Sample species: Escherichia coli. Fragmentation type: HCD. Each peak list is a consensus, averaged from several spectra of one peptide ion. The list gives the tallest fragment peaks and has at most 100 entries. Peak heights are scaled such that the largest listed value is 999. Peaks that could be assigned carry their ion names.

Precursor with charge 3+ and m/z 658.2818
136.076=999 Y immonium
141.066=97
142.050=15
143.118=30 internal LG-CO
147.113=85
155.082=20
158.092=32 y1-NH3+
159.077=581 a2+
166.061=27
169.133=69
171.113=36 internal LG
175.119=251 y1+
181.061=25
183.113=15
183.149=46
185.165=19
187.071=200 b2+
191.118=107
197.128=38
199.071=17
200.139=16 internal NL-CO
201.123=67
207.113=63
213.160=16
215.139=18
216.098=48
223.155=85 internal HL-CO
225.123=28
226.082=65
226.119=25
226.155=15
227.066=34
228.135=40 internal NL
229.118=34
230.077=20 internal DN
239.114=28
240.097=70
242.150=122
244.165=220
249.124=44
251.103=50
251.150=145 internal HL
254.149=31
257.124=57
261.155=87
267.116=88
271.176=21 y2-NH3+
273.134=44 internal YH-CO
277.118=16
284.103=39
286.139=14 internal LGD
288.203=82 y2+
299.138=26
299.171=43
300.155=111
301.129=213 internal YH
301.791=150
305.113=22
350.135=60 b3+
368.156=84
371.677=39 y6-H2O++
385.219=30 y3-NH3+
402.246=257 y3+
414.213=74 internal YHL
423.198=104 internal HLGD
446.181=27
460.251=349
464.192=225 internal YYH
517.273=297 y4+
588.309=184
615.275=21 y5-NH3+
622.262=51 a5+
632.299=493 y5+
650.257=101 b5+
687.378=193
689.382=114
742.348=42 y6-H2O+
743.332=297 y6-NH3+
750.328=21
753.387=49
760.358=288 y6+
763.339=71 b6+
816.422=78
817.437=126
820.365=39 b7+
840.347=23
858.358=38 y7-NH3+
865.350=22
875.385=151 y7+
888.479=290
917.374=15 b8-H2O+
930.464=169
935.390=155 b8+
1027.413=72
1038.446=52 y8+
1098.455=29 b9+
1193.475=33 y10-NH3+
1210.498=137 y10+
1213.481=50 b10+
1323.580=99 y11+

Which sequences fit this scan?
{"DAYYHLGDYDQDDNLR": "confident, 99%"}

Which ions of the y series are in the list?
y1, y2, y3, y4, y5, y6, y7, y8, y10 and y11.